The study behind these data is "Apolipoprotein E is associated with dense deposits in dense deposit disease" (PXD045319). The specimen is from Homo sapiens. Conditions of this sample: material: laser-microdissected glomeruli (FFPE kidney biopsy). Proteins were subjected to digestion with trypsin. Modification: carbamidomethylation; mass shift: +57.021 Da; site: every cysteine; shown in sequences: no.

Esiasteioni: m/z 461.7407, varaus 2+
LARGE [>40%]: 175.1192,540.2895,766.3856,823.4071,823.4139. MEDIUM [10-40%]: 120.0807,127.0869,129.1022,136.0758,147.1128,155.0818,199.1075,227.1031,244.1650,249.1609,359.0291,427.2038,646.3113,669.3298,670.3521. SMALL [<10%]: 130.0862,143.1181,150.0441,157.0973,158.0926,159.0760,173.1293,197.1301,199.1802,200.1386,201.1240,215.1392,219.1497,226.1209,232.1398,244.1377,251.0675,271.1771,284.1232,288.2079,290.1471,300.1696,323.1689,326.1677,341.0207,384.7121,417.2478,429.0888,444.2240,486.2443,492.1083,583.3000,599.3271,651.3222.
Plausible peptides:
* VGPELHDR (99%)
Modified residues: none | Elemental formula: C39H63N13O13 | Precursor mass error: +0.0 ppm | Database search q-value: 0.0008 | Precursor neutral mass: 921.467 Da | Termini: one end was not made by the enzyme
Peak annotations:
* 127.0869 = GP-CO internal
* 129.1022 = a2
* 155.0818 = GP internal
* 157.0973 = b2
* 158.0926 = y1-NH3
* 175.1192 = y1
* 199.1075 = PE-CO internal
* 227.1031 = PE internal
* 284.1232 = GPE internal
* 290.1471 = y2
* 326.1677 = y5-H2O^2+
* 427.2038 = y3
* 540.2895 = y4
* 651.3222 = y5-H2O
* 669.3298 = y5
* 766.3856 = y6
* 823.4071 = y7